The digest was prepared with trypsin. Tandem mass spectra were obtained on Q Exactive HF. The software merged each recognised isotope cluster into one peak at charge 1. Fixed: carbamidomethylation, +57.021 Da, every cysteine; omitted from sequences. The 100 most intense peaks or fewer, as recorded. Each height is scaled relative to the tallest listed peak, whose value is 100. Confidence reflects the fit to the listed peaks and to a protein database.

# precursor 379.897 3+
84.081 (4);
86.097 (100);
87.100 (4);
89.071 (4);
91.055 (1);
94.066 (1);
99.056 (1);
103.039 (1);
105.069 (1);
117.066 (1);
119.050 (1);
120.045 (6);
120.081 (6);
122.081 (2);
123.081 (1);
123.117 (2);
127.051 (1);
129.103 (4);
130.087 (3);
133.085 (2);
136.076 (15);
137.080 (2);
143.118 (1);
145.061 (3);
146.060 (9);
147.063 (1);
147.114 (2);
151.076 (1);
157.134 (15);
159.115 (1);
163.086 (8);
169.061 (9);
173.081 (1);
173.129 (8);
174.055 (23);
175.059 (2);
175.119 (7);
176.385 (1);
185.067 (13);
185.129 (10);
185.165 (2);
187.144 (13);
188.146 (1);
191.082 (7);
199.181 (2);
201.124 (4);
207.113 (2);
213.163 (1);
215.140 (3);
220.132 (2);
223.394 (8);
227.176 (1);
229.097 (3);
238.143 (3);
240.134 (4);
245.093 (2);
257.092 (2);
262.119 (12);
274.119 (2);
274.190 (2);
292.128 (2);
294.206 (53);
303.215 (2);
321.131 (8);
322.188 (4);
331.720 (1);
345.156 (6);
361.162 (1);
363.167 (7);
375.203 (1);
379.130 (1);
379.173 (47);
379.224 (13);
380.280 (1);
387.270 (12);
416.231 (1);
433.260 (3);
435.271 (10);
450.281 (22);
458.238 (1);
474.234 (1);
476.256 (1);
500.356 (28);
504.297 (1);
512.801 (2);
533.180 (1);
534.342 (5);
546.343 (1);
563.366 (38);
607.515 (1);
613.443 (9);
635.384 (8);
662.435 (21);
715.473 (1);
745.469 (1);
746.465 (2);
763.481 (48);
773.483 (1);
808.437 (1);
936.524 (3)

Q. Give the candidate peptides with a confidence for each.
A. {"IAW(+3.99)TVLFRK": "high, 90%"}

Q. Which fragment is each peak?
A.
- 84.08: K-NH3 immonium
- 86.10: L/I immonium
- 87.10: L/I immonium isotope
- 120.08: F immonium
- 129.10: y1-H2O
- 130.09: y1-NH3
- 147.11: y1
- 157.13: a2
- 173.13: int(TV-CO)
- 185.13: b2
- 201.12: int(TV)
- 262.12: int(AW(+3.99))
- 274.12: int(W(+3.99)T-H2O)
- 292.13: int(W(+3.99)T)
- 303.22: y2
- 331.72: y5 2+
- 345.16: int(AW(+3.99)T-H2O)
- 363.17: int(AW(+3.99)T)
- 375.20: b3
- 433.26: y3-NH3
- 450.28: y3
- 458.24: b4-H2O
- 476.26: b4
- 512.80: y8 2+
- 546.34: y4-NH3
- 563.37: y4
- 662.44: y5
- 745.47: y6-H2O
- 746.47: y6-NH3
- 763.48: y6
- 936.52: y7-NH3

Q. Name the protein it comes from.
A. Large ribosomal subunit protein eL24A (RPL24A, P04449, Saccharomyces cerevisiae), residues 49 to 57; the same sequence is also encoded elsewhere (other genes: 1).

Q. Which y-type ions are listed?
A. y1, y2, y3, y4, y5, y6 and y8.